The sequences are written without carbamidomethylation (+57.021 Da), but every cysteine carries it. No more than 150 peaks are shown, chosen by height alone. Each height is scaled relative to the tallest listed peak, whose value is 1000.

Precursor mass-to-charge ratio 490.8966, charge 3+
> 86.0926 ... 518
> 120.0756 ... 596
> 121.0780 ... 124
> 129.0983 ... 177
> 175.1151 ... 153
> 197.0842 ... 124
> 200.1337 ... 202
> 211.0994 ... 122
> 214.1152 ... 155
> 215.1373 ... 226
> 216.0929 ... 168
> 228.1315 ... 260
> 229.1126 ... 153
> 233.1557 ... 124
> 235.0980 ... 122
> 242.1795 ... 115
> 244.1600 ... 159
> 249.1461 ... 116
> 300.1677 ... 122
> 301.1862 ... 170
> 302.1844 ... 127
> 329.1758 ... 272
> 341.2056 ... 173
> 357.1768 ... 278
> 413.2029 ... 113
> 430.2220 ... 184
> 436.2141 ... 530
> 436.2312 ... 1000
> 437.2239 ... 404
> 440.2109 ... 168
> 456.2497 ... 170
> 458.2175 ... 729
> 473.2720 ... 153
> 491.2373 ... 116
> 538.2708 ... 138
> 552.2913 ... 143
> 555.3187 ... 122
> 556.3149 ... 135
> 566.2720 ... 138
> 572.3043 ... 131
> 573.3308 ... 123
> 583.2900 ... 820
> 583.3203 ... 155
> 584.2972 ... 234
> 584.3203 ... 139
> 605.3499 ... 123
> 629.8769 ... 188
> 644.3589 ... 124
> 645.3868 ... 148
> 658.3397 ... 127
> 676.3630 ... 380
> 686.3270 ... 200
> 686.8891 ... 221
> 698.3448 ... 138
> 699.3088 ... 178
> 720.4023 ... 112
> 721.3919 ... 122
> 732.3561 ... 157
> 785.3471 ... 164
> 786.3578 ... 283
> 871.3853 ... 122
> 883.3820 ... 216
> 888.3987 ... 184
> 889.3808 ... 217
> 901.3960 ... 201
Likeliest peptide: TGGLEIDSDFGGFR, probability 0.90
Modified residues: none | Molecular formula: C64H95N17O23 | Calculated monoisotopic mass: 1469.6787 Da | Mass error: -7.3 ppm | Bonds covered: 6 of 13 | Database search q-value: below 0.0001 | Source protein: Apoptosis-inducing factor 1, mitochondrial (AIFM1, O95831) | Position in protein: 409-422 | Taxon: Homo sapiens
Peaks accounted for: 175.12 y(1)+, 216.09 b(3)+, 228.13 internal GGL, 329.18 b(4)+, 430.22 a(5)+, 440.21 b(5)-H2O+, 458.22 b(5)+, 566.27 y(5)-NH3+, 583.29 y(5)+, 584.30 y(5)+ M+1, 686.33 b(7)+, 785.35 y(7)+

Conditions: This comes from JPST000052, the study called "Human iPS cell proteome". Material from Homo sapiens was analysed. Tryptic digest of iPS cell lysate analysed by one-shot nano LC-MS/MS on meter-scale monolithic silica capillary columns with a TripleTOF 5600. Sample conditions: strain: 201B7 (induced pluripotent stem cell line); material: cells. Proteins were digested with trypsin. Data acquired on TripleTOF 5600.